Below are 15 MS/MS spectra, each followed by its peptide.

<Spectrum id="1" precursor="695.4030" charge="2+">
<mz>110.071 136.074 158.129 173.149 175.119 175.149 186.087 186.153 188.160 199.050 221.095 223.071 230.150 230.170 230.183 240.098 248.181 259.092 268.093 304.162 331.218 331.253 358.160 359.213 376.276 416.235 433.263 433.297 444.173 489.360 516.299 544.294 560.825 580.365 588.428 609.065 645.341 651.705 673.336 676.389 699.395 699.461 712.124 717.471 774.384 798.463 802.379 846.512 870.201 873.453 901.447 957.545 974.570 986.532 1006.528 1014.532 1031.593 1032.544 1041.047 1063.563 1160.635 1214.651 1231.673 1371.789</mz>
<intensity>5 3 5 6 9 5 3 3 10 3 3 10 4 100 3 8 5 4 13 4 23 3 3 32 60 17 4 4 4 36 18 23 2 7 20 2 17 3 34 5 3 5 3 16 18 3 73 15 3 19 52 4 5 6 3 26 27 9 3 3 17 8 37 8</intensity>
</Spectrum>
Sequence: [+229.1629]-EGQEEVLK[+229.1629] [99%]
Error: -0.2 ppm
Bonds covered: 7 of 7
Source protein: SWI/SNF complex subunit SMARCC2 (SMARCC2, Q8TAQ2)
Location: 829-836
Fragment matches:
* 376.276 = y1
* 489.360 = y2
* 588.428 = y3
* 717.471 = y4
* 846.512 = y5
* 974.570 = y6
* 1031.593 = y7
* 516.299 = y7++
* 359.213 = b1
* 416.235 = b2
* 544.294 = b3
* 673.336 = b4
* 802.379 = b5
* 901.447 = b6
* 1014.532 = b7
* 699.461 = y4-H2O
* 957.545 = y6-NH3
* 331.218 = a1
* 645.341 = a4
* 774.384 = a5
* 873.453 = a6
* 986.532 = a7
* 186.087 = int. GQ
* 259.092 = int. EE
* 358.160 = int. EEV
* 444.173 = int. GQEE
* 230.170 = intact tag

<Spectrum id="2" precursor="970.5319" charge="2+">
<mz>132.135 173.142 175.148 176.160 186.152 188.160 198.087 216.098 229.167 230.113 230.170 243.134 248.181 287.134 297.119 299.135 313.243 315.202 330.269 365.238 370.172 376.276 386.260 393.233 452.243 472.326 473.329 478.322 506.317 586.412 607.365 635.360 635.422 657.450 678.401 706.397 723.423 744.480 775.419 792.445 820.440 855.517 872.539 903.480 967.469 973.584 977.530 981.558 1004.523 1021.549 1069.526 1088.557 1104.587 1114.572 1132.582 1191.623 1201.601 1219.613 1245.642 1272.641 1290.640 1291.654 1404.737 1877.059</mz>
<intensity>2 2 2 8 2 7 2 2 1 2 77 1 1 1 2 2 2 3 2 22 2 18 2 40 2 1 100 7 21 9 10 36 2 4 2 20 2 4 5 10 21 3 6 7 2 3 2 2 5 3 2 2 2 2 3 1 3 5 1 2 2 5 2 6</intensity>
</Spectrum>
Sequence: [+229.1629]-YLEANM[+15.9949]TQSALPK[+229.1629] [99%]
Error: +0.1 ppm
Bonds covered: 12 of 12
Source protein: Obg-like ATPase 1 (OLA1, Q9NTK5)
Location: 282-294
Fragment matches:
* 376.276 = y1
* 473.329 = y2
* 586.412 = y3
* 657.450 = y4
* 744.480 = y5
* 872.539 = y6
* 973.584 = y7
* 393.233 = b1
* 506.317 = b2
* 635.360 = b3
* 706.397 = b4
* 820.440 = b5
* 967.469 = b6
* 855.517 = y6-NH3
* 903.480 = b6-CH4SO
* 1004.523 = b7-CH4SO
* 1132.582 = b8-CH4SO
* 1219.613 = b9-CH4SO
* 365.238 = a1
* 478.322 = a2
* 607.365 = a3
* 678.401 = a4
* 792.445 = a5
* 198.087 = int. QS-H2O
* 216.098 = int. QS
* 230.113 = int. TQ
* 243.134 = int. LE
* 287.134 = int. QSA
* 230.170 = intact tag

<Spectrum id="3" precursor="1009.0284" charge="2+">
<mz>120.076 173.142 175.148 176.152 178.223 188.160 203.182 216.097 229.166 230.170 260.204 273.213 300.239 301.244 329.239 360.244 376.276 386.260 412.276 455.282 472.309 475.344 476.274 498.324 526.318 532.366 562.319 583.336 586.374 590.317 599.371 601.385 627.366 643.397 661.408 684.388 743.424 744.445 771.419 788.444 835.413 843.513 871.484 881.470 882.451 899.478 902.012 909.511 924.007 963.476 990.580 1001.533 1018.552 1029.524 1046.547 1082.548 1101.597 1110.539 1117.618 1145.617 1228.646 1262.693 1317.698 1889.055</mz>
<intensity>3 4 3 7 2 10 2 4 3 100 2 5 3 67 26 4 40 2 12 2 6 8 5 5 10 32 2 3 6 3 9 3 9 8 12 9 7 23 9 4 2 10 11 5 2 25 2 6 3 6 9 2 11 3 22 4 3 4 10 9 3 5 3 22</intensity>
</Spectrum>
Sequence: [+229.1629]-VM[+15.9949]NTGSQFVM[+15.9949]EGVK[+229.1629] [99%]
Error: -0.2 ppm
Bonds covered: 10 of 13
Source protein: Sec1 family domain-containing protein 1 (SCFD1, Q8WVM8)
Location: 523-536
Fragment matches:
* 376.276 = y1
* 475.344 = y2
* 532.366 = y3
* 661.408 = y4
* 329.239 = b1
* 476.274 = b2
* 590.317 = b3
* 835.413 = b6
* 963.476 = b7
* 1110.539 = b8
* 643.397 = y4-H2O
* 744.445 = y5-CH4SO
* 843.513 = y6-CH4SO
* 990.580 = y7-CH4SO
* 1262.693 = y10-CH4SO
* 412.276 = b2-CH4SO
* 526.318 = b3-CH4SO
* 627.366 = b4-CH4SO
* 684.388 = b5-CH4SO
* 771.419 = b6-CH4SO
* 899.478 = b7-CH4SO
* 1046.547 = b8-CH4SO
* 1145.617 = b9-CH4SO
* 301.244 = a1
* 562.319 = a3
* 1082.548 = a8
* 230.170 = intact tag

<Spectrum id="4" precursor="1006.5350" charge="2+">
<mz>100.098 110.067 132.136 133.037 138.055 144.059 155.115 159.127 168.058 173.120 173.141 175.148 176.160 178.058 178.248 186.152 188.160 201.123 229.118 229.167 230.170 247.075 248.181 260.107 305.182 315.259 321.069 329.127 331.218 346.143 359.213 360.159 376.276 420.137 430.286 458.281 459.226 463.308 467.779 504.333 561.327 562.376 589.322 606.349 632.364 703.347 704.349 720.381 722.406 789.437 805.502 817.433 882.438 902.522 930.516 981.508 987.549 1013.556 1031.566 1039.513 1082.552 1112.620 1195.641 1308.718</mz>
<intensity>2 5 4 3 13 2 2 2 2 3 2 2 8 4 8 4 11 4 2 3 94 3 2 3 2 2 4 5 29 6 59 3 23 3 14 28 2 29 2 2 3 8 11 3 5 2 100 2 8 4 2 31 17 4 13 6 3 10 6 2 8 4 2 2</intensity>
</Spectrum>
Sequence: [+229.1629]-EVMDLITVC[+57.0215]C[+57.0215]VSK[+229.1629] [99%]
Error: -0.2 ppm
Bonds covered: 12 of 12
Source protein: Exportin-5 (XPO5, Q9HAV4)
Location: 968-980
Fragment matches:
* 376.276 = y1
* 463.308 = y2
* 562.376 = y3
* 722.406 = y4
* 882.438 = y5
* 981.508 = y6
* 1082.552 = y7
* 1195.641 = y8
* 1308.718 = y9
* 359.213 = b1
* 458.281 = b2
* 589.322 = b3
* 704.349 = b4
* 817.433 = b5
* 930.516 = b6
* 1031.566 = b7
* 1013.556 = b7-H2O
* 1112.620 = b8-H2O
* 331.218 = a1
* 430.286 = a2
* 561.327 = a3
* 789.437 = a5
* 902.522 = a6
* 201.123 = int. TV
* 229.118 = int. DL
* 247.075 = int. MD
* 260.107 = int. VC[+57.0215]
* 321.069 = int. C[+57.0215]C[+57.0215]
* 346.143 = int. VMD
* 360.159 = int. MDL
* 420.137 = int. VC[+57.0215]C[+57.0215]
* 459.226 = int. VMDL
* 230.170 = intact tag

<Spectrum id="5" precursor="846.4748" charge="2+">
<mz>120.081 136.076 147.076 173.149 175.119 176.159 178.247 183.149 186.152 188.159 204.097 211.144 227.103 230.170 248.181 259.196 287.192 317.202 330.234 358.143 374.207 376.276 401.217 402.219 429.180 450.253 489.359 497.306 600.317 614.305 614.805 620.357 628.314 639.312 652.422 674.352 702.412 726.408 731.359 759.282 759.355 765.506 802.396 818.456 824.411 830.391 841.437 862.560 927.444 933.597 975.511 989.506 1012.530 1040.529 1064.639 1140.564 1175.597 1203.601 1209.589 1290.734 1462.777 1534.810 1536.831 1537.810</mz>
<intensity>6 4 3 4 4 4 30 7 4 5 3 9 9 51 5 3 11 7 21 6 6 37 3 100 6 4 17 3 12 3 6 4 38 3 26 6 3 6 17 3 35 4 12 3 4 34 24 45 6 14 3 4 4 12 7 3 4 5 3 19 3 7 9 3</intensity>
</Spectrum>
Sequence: [+229.1629]-GDPEMAPIYLK[+229.1629] [99%]
Error: -1.1 ppm
Bonds covered: 9 of 10
Source protein: E3 ubiquitin-protein ligase HECTD1 (HECTD1, Q9ULT8)
Location: 512-522
Fragment matches:
* 376.276 = y1
* 489.359 = y2
* 652.422 = y3
* 765.506 = y4
* 862.560 = y5
* 933.597 = y6
* 1064.639 = y7
* 1290.734 = y9
* 287.192 = b1
* 402.219 = b2
* 628.314 = b4
* 759.355 = b5
* 830.391 = b6
* 927.444 = b7
* 1040.529 = b8
* 1203.601 = b9
* 259.196 = a1
* 600.317 = a4
* 731.359 = a5
* 802.396 = a6
* 1012.530 = a8
* 1175.597 = a9
* 183.149 = int. PI-CO
* 211.144 = int. PI
* 227.103 = int. PE
* 358.143 = int. PEM
* 374.207 = int. PIY
* 429.180 = int. PEMA
* 639.312 = int. PEMAPI
* 136.076 = imm(Y)
* 230.170 = intact tag

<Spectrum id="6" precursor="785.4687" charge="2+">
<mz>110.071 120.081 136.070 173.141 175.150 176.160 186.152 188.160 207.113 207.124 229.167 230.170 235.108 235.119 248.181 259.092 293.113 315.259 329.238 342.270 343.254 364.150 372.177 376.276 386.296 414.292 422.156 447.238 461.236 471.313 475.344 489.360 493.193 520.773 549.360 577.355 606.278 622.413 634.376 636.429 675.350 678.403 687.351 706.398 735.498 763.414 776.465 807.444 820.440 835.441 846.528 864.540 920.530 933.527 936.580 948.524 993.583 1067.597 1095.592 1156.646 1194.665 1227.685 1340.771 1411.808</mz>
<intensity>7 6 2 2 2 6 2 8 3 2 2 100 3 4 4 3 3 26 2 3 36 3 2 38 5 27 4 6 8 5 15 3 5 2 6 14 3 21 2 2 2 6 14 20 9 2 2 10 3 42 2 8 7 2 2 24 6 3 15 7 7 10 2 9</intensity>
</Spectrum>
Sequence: [+229.1629]-IAYEEIFVK[+229.1629] [99%]
Error: +0.6 ppm
Bonds covered: 8 of 8
Source protein: Tissue factor pathway inhibitor (TFPI, P10646)
Location: 294-302
Fragment matches:
* 376.276 = y1
* 475.344 = y2
* 622.413 = y3
* 735.498 = y4
* 864.540 = y5
* 993.583 = y6
* 1156.646 = y7
* 1227.685 = y8
* 343.254 = b1
* 414.292 = b2
* 577.355 = b3
* 706.398 = b4
* 835.441 = b5
* 948.524 = b6
* 1095.592 = b7
* 1194.665 = b8
* 846.528 = y5-H2O
* 315.259 = a1
* 386.296 = a2
* 549.360 = a3
* 678.403 = a4
* 807.444 = a5
* 920.530 = a6
* 1067.597 = a7
* 776.465 = parent-H2O++
* 207.113 = int. AY-CO
* 235.108 = int. AY
* 259.092 = int. EE
* 293.113 = int. YE
* 364.150 = int. AYE
* 372.177 = int. EEI
* 422.156 = int. YEE
* 493.193 = int. AYEE
* 120.081 = imm(F)
* 230.170 = intact tag

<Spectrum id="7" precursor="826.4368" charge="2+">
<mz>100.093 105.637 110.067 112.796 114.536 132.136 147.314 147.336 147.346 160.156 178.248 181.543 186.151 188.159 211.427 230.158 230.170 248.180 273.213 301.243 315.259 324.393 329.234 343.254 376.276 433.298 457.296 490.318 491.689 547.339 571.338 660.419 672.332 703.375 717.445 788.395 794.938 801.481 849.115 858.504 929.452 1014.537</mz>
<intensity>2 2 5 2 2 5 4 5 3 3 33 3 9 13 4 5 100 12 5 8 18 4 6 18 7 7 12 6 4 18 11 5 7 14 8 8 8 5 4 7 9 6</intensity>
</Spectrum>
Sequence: [+229.1629]-LNNC[+57.0215]GM[+15.9949]GIGGGK[+229.1629] [99%]
Error: +0.2 ppm
Bonds covered: 10 of 11
Source protein: Ran GTPase-activating protein 1 (RANGAP1, P46060)
Location: 149-160
Fragment matches:
* 376.276 = y1
* 433.298 = y2
* 490.318 = y3
* 547.339 = y4
* 660.419 = y5
* 717.445 = y6
* 343.254 = b1
* 457.296 = b2
* 571.338 = b3
* 788.395 = b5
* 315.259 = a1
* 230.170 = intact tag

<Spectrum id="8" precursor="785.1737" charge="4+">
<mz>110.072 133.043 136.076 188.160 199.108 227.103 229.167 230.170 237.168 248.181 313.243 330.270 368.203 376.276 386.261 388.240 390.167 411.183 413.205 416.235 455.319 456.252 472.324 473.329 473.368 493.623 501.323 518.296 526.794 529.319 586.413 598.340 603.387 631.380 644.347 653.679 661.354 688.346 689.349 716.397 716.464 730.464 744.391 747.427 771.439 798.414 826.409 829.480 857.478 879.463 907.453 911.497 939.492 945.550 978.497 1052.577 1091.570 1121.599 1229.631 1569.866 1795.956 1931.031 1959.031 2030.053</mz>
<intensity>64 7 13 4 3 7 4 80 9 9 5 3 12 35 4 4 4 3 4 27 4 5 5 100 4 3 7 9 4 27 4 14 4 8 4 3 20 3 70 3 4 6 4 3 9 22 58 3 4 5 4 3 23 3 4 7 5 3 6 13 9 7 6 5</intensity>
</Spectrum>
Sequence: [+229.1629]-GEIC[+57.0215]HLLC[+57.0215]K[+229.1629]PEYAYGSAGSLPK[+229.1629] [99%]
Error: -0.0 ppm
Bonds covered: 15 of 21
Source protein: Peptidyl-prolyl cis-trans isomerase FKBP5 (FKBP5, Q13451)
Location: 100-121
Fragment matches:
* 376.276 = y1
* 473.329 = y2
* 237.168 = y2++
* 586.413 = y3
* 730.464 = y5
* 945.550 = y8
* 416.235 = b2
* 529.319 = b3
* 689.349 = b4
* 826.409 = b5
* 939.492 = b6
* 1052.577 = b7
* 526.794 = b7++
* 1569.866 = b9
* 1795.956 = b11
* 1959.031 = b12
* 653.679 = b12+++
* 2030.053 = b13
* 455.319 = y2-H2O
* 388.240 = a2
* 501.323 = a3
* 661.354 = a4
* 798.414 = a5
* 911.497 = a6
* 1931.031 = a12
* 199.108 = int. PE-CO
* 227.103 = int. PE
* 390.167 = int. PEY
* 411.183 = int. IC[+57.0215]H
* 518.296 = int. C[+57.0215]K[+229.1629]
* 631.380 = int. LC[+57.0215]K[+229.1629]
* 744.391 = int. C[+57.0215]K[+229.1629]PE
* 747.427 = int. K[+229.1629]PEY
* 110.072 = imm(H)
* 133.043 = imm(C(cam))
* 136.076 = imm(Y)
* 230.170 = intact tag

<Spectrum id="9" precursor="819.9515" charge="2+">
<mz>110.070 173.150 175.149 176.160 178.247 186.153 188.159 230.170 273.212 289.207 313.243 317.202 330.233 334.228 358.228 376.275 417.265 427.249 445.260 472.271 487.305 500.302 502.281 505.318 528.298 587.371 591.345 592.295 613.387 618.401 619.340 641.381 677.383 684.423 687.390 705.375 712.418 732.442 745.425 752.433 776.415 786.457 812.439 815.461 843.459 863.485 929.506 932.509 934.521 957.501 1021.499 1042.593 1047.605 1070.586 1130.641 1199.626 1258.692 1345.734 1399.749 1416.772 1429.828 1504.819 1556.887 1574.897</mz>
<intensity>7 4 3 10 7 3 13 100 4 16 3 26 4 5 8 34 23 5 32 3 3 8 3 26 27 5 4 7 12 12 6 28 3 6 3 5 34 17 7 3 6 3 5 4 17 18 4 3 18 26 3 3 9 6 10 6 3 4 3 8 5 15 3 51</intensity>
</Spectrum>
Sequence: [+229.1629]-SQM[+15.9949]LAMNIEK[+229.1629] [99%]
Error: -0.1 ppm
Bonds covered: 9 of 9
Source protein: Eukaryotic translation initiation factor 3 subunit E (EIF3E, P60228)
Location: 415-424
Fragment matches:
* 376.275 = y1
* 505.318 = y2
* 618.401 = y3
* 732.442 = y4
* 863.485 = y5
* 934.521 = y6
* 1047.605 = y7
* 317.202 = b1
* 445.260 = b2
* 592.295 = b3
* 705.375 = b4
* 776.415 = b5
* 1021.499 = b7
* 487.305 = y2-H2O
* 1130.641 = y8-CH4SO
* 427.249 = b2-H2O
* 528.298 = b3-CH4SO
* 641.381 = b4-CH4SO
* 712.418 = b5-CH4SO
* 843.459 = b6-CH4SO
* 957.501 = b7-CH4SO
* 1070.586 = b8-CH4SO
* 1199.626 = b9-CH4SO
* 289.207 = a1
* 417.265 = a2
* 677.383 = a4
* 230.170 = intact tag

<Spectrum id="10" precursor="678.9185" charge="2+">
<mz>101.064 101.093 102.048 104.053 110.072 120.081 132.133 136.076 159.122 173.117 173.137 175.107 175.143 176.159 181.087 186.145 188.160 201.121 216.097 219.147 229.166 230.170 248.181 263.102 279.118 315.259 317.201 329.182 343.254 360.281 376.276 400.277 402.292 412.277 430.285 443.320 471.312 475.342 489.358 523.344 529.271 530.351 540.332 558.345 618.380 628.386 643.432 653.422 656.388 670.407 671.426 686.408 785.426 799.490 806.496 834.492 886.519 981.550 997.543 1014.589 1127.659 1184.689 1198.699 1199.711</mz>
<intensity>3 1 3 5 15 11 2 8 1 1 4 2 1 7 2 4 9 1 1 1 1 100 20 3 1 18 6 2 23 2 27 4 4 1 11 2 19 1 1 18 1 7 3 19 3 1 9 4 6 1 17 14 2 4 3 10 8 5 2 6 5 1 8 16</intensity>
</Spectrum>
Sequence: [+229.1629]-LQSLYFK[+229.1629] [99%]
Error: +0.4 ppm
Bonds covered: 6 of 6
Source protein: Disheveled-associated activator of morphogenesis 1 (DAAM1, Q9Y4D1)
Location: 774-780
Fragment matches:
* 376.276 = y1
* 523.344 = y2
* 686.408 = y3
* 799.490 = y4
* 886.519 = y5
* 1014.589 = y6
* 343.254 = b1
* 471.312 = b2
* 558.345 = b3
* 671.426 = b4
* 834.492 = b5
* 540.332 = b3-H2O
* 653.422 = b4-H2O
* 315.259 = a1
* 443.320 = a2
* 530.351 = a3
* 643.432 = a4
* 806.496 = a5
* 670.407 = parent-NH3++
* 216.097 = int. QS
* 329.182 = int. QSL
* 120.081 = imm(F)
* 136.076 = imm(Y)
* 230.170 = intact tag

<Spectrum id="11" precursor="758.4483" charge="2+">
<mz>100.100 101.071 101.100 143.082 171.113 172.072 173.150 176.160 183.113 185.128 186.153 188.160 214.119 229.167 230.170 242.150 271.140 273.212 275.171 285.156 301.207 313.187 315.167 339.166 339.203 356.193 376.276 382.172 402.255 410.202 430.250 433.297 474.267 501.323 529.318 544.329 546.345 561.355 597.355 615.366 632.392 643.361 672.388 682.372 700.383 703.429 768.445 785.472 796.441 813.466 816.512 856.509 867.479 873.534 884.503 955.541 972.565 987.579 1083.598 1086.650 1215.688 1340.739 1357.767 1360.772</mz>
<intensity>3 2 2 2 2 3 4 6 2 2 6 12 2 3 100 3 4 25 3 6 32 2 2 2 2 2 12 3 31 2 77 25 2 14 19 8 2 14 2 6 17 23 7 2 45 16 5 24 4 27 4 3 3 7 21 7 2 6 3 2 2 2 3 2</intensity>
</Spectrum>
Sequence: [+229.1629]-AEVNGLAAQGK[+229.1629] [99%]
Error: -0.1 ppm
Bonds covered: 10 of 10
Source protein: Fructose-bisphosphate aldolase C (ALDOC, P09972)
Location: 332-342
Fragment matches:
* 376.276 = y1
* 433.297 = y2
* 561.355 = y3
* 632.392 = y4
* 703.429 = y5
* 816.512 = y6
* 873.534 = y7
* 987.579 = y8
* 1086.650 = y9
* 1215.688 = y10
* 301.207 = b1
* 430.250 = b2
* 529.318 = b3
* 643.361 = b4
* 700.383 = b5
* 813.466 = b6
* 884.503 = b7
* 955.541 = b8
* 1083.598 = b9
* 544.329 = y3-NH3
* 615.366 = y4-NH3
* 856.509 = y7-NH3
* 682.372 = b5-H2O
* 796.441 = b6-NH3
* 867.479 = b7-NH3
* 273.212 = a1
* 402.255 = a2
* 501.323 = a3
* 672.388 = a5
* 785.472 = a6
* 143.082 = int. AA
* 171.113 = int. GL
* 172.072 = int. NG
* 185.128 = int. LA
* 214.119 = int. VN
* 242.150 = int. GLA
* 271.140 = int. VNG
* 285.156 = int. NGL
* 313.187 = int. GLAA
* 356.193 = int. NGLA
* 101.071 = imm(Q)
* 230.170 = intact tag

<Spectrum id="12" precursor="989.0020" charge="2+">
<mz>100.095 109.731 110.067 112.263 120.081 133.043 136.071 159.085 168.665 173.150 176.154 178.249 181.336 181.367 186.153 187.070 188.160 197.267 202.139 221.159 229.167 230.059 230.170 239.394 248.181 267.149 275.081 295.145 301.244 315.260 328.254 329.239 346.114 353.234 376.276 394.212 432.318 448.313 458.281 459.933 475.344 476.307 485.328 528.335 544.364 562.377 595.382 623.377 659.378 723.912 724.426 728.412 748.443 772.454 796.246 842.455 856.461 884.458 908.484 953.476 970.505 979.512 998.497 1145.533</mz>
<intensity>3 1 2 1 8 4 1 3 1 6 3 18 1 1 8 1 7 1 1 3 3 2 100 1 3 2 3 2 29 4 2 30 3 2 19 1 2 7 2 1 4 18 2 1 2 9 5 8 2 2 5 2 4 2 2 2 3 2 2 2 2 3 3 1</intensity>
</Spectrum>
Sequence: [+229.1629]-VFFTC[+57.0215]NAC[+57.0215]GESVK[+229.1629] [99%]
Error: -0.4 ppm
Bonds covered: 10 of 12
Source protein: Cell growth-regulating nucleolar protein (LYAR, Q9NX58)
Location: 2-14
Fragment matches:
* 376.276 = y1
* 475.344 = y2
* 562.377 = y3
* 748.443 = y5
* 979.512 = y7
* 329.239 = b1
* 476.307 = b2
* 623.377 = b3
* 724.426 = b4
* 884.458 = b5
* 998.497 = b6
* 544.364 = y3-H2O
* 301.244 = a1
* 448.313 = a2
* 595.382 = a3
* 856.461 = a5
* 970.505 = a6
* 187.070 = int. GE
* 267.149 = int. FF-CO
* 275.081 = int. C[+57.0215]N
* 295.145 = int. FF
* 120.081 = imm(F)
* 133.043 = imm(C(cam))
* 230.170 = intact tag

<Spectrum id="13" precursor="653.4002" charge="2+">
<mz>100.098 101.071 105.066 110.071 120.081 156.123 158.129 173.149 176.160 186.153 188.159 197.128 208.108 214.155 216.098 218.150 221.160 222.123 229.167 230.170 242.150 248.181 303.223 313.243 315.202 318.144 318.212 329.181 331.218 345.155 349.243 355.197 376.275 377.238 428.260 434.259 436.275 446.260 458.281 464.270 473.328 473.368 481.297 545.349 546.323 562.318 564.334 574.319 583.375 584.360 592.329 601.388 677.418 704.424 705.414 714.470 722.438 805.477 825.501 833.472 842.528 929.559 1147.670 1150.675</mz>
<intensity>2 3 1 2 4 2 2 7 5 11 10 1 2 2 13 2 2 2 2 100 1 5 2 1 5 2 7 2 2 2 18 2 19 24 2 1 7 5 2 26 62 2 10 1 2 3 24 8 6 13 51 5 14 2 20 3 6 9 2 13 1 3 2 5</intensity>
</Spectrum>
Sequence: [+229.1629]-FSQIQPK[+229.1629] [99%]
Error: +0.0 ppm
Bonds covered: 6 of 6
Source protein: Acetoacetyl-CoA synthetase (AACS, Q86V21)
Location: 196-202
Fragment matches:
* 376.275 = y1
* 473.328 = y2
* 601.388 = y3
* 714.470 = y4
* 842.528 = y5
* 929.559 = y6
* 377.238 = b1
* 464.270 = b2
* 592.329 = b3
* 705.414 = b4
* 833.472 = b5
* 583.375 = y3-H2O
* 584.360 = y3-NH3
* 825.501 = y5-NH3
* 446.260 = b2-H2O
* 574.319 = b3-H2O
* 349.243 = a1
* 436.275 = a2
* 564.334 = a3
* 677.418 = a4
* 805.477 = a5
* 214.155 = int. QI-CO
* 216.098 = int. SQ
* 242.150 = int. QI
* 329.181 = int. SQI
* 101.071 = imm(Q)
* 120.081 = imm(F)
* 230.170 = intact tag

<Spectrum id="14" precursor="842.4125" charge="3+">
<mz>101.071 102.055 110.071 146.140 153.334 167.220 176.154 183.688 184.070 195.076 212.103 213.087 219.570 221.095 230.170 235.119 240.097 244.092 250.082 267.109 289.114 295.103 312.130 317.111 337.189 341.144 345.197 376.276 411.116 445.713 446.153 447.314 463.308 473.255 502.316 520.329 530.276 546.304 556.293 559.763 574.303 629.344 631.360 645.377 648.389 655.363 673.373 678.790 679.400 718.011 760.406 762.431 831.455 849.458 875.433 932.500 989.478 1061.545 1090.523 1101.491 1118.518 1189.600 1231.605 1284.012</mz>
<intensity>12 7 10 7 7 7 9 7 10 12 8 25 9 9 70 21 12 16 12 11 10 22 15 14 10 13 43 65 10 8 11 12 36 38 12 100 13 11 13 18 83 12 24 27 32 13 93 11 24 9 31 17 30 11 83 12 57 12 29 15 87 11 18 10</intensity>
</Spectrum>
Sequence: [+229.1629]-GDQTVSDNELQEMSNQGSK[+229.1629] [85%]; else another sequence or form [15%]
Error: +1.6 ppm
Bonds covered: 7 of 18
Source protein: Clusterin (CLU, P10909)
Location: 22-40
Fragment matches:
* 376.276 = y1
* 463.308 = y2
* 520.329 = y3
* 648.389 = y4
* 762.431 = y5
* 849.458 = y6
* 530.276 = b3
* 502.316 = y3-H2O
* 631.360 = y4-NH3
* 831.455 = y6-H2O
* 989.478 = y16-H2O++
* 317.111 = int. SDN
* 446.153 = int. SDNE
* 101.071 = imm(Q)
* 102.055 = imm(E)
* 230.170 = intact tag

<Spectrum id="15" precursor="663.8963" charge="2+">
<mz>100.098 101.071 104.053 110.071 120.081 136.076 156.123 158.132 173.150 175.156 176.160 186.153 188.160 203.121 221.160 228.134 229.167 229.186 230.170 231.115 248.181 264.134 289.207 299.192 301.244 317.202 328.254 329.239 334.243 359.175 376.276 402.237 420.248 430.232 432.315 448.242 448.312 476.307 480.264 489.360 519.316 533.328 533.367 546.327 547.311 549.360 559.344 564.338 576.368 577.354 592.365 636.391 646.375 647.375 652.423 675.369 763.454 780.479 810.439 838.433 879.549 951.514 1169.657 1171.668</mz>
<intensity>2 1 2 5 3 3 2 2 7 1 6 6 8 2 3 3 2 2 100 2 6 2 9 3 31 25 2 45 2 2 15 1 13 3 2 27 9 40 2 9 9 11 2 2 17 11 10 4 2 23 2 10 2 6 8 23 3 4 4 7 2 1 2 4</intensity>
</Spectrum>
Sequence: [+229.1629]-SMVQYLK[+229.1629] [99%]
Error: -0.2 ppm
Bonds covered: 6 of 6
Source protein: Isoamyl acetate-hydrolyzing esterase 1 homolog (IAH1, Q2TAA2)
Location: 113-119
Fragment matches:
* 376.276 = y1
* 489.360 = y2
* 652.423 = y3
* 780.479 = y4
* 879.549 = y5
* 317.202 = b1
* 448.242 = b2
* 547.311 = b3
* 675.369 = b4
* 838.433 = b5
* 951.514 = b6
* 763.454 = y4-NH3
* 430.232 = b2-H2O
* 289.207 = a1
* 420.248 = a2
* 519.316 = a3
* 647.375 = a4
* 810.439 = a5
* 359.175 = int. MVQ
* 101.071 = imm(Q)
* 104.053 = imm(M)
* 136.076 = imm(Y)
* 230.170 = intact tag

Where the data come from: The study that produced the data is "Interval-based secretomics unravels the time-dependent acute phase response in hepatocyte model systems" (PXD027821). Source organism: Homo sapiens. The study measures time-resolved protein secretion of the hepatocyte cell lines HepG2 and HepaRG after acute-phase stimulation with IL1b or IL6, using short serum-free collection windows over several days. It also tests ADAM and matrix metalloprotease inhibitors, such as TAPI-0, for their effect on cell surface shedding. Samples were multiplexed with TMT labels. Protein cleavage by trypsin. The peptides were measured on Q Exactive.